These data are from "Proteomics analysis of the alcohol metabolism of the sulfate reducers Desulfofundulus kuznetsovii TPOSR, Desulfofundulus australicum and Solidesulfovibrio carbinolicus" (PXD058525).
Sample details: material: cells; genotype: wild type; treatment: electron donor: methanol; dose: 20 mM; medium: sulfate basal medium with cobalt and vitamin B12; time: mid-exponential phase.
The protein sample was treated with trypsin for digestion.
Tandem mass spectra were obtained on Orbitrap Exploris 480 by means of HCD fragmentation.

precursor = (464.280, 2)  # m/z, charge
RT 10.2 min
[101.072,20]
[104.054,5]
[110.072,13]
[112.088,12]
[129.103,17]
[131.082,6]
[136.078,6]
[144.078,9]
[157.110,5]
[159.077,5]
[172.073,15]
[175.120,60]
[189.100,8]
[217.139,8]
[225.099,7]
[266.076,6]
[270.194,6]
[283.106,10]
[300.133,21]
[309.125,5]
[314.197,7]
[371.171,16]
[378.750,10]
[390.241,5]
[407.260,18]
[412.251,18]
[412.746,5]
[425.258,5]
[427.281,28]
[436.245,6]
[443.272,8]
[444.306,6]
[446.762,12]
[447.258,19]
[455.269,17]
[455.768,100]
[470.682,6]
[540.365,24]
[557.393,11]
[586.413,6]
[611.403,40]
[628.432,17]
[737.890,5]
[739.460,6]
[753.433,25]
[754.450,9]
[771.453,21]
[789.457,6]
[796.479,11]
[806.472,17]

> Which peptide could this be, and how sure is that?
NGQAILRR
P(correct): 99%

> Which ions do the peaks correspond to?
455.77 (p-NH3^2), 175.12 (y1), 611.40 (y5-NH3), 427.28 (y3-NH3), 753.43 (b7), 540.37 (y4-NH3), 300.13 (b3), 101.07 (imm(Q)), 407.26 (y7^2), 628.43 (y5), 455.27 (p-H2O^2), 371.17 (b4), 172.07 (b2), 112.09 (imm(R-NH3)), 557.39 (y4), 796.48 (y7-NH3), 378.75 (y6^2), 283.11 (b3-NH3), 144.08 (a2), 314.20 (y2-NH3), 444.31 (y3), 739.46 (y6-NH3), 270.19 (int. LR), 157.11 (y1-H2O)

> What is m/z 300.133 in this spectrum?
For m/z 300.133, the assignment is b3: the first 3 residues (NGQ), charge 1+.